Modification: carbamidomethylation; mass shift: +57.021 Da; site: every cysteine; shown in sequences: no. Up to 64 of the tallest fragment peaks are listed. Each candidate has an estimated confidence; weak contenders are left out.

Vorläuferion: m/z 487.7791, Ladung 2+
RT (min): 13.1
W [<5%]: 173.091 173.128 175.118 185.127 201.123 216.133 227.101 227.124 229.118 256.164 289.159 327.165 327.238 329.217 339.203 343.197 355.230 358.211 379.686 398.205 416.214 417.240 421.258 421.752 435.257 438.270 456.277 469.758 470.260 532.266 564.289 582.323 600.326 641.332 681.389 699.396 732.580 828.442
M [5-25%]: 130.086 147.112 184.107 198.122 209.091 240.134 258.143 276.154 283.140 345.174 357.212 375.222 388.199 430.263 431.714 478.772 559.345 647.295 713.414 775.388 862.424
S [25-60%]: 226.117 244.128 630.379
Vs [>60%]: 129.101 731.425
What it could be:
#1 DKTAALVEK (confidence 0.99)
Elemental formula: C42H75N11O15
Share of listed intensity explained: 75%
Bond coverage: 7 of 8
Organism: Caenorhabditis elegans
Order not fixed by the main ion series: A5-L6
Identified fragments: y1 = 147.112, y2 = 276.154, y3 = 375.222, y5 = 559.345, y6 = 630.379, y7 = 731.425, y8²⁺ = 430.263, b2 = 244.128, b3 = 345.174, b4 = 416.214, b6 = 600.326, b7 = 699.396, b8 = 828.442, y1-H2O = 129.101, y1-NH3 = 130.086, y2-H2O = 258.143, y3-H2O = 357.212, y7-H2O = 713.414, y8-H2O²⁺ = 421.258, y8-NH3²⁺ = 421.752, b2-H2O = 226.117, b2-NH3 = 227.101, b3-H2O = 327.165, b4-H2O = 398.205, b6-H2O = 582.323, b7-H2O = 681.389, a2 = 216.133, prec-H2O²⁺ = 478.772, int TA = 173.091, int AL = 185.127, int VE-CO = 201.123, int VE = 229.118, int AAL = 256.164, int AALV = 355.230

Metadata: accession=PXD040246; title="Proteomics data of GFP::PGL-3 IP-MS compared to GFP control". The sample under study is from Caenorhabditis elegans. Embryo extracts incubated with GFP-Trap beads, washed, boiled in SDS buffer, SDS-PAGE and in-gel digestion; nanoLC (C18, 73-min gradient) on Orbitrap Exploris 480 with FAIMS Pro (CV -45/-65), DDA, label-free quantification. Digestion of the proteins employed trypsin. The mass spectrometer used was Orbitrap Exploris 480, with HCD as the fragmentation method.